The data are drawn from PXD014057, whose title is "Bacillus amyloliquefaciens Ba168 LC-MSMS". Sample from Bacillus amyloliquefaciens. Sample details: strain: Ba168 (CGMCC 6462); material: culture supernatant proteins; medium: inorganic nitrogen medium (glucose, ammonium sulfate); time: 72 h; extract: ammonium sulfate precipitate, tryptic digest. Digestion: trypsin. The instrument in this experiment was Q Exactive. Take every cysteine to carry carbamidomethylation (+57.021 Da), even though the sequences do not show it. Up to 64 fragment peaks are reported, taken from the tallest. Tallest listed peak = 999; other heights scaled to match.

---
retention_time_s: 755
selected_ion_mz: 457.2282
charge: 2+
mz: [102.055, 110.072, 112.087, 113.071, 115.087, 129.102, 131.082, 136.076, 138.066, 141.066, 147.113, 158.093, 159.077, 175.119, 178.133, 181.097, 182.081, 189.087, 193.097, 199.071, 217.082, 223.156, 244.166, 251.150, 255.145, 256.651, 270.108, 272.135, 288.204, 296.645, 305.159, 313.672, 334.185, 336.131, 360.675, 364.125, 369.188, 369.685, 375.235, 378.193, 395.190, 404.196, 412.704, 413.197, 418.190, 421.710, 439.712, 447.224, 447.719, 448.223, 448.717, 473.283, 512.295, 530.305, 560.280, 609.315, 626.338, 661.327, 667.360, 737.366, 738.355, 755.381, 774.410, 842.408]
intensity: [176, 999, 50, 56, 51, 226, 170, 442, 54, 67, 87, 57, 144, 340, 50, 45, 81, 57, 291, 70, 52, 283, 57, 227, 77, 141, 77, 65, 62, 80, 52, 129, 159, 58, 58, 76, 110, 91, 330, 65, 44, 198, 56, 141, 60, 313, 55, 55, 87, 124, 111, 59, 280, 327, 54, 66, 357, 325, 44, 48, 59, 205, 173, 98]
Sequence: ASENHSLR
Probability: 99%
Alternatives: none
Monoisotopic mass: 912.4413 Da
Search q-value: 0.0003
Peak annotations: 175.119 = y1, 288.204 = y2, 375.235 = y3, 512.295 = y4, 256.651 = y4++, 626.338 = y5, 313.672 = y5++, 755.381 = y6, 378.193 = y6++, 842.408 = y7, 421.710 = y7++, 159.077 = b2, 158.093 = y1-NH3, 609.315 = y5-NH3, 305.159 = y5-NH3++, 737.366 = y6-H2O, 738.355 = y6-NH3, 369.188 = y6-H2O++, 369.685 = y6-NH3++, 412.704 = y7-H2O++, 413.197 = y7-NH3++, 141.066 = b2-H2O, 270.108 = b3-H2O, 131.082 = a2, 448.223 = precursor-H2O++, 448.717 = precursor-NH3++, 189.087 = internal SE-CO, 199.071 = internal SE-H2O, 217.082 = internal SE, 102.055 = Imm-E, 110.072 = Imm-H, 112.087 = Imm-R-NH3